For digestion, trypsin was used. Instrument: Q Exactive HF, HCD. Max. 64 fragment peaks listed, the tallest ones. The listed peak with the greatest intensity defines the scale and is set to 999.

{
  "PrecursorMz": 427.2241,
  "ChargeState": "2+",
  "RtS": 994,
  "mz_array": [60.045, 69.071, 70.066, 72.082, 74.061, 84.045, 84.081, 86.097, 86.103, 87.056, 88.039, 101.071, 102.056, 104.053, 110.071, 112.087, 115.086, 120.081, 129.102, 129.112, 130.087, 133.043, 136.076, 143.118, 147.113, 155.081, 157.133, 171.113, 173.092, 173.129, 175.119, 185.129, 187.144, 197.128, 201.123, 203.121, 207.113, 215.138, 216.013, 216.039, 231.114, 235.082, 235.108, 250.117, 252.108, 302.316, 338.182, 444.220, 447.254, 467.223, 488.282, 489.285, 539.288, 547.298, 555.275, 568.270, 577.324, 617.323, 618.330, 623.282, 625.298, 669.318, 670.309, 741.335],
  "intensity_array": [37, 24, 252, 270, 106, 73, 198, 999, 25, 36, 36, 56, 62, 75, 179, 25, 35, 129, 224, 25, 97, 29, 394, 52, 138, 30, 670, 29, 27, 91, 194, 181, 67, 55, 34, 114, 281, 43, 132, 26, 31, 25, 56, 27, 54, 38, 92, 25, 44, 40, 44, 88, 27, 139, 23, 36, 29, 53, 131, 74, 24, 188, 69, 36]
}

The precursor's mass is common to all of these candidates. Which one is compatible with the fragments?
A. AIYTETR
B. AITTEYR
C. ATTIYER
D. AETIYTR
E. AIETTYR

B.

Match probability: 0.99
Annotation: T immonium 74.061; E-H2O immonium 84.045; L/I immonium 86.097; E immonium 102.056; R-NH3 immonium 112.087; R immonium 129.112; Y immonium 136.076; a2 157.133; y1 175.119; b2 185.129; IT-CO internal 187.144; IT-H2O internal 197.128; IT internal 215.138; y2 338.182; y3 467.223; y4 568.270; y5 669.318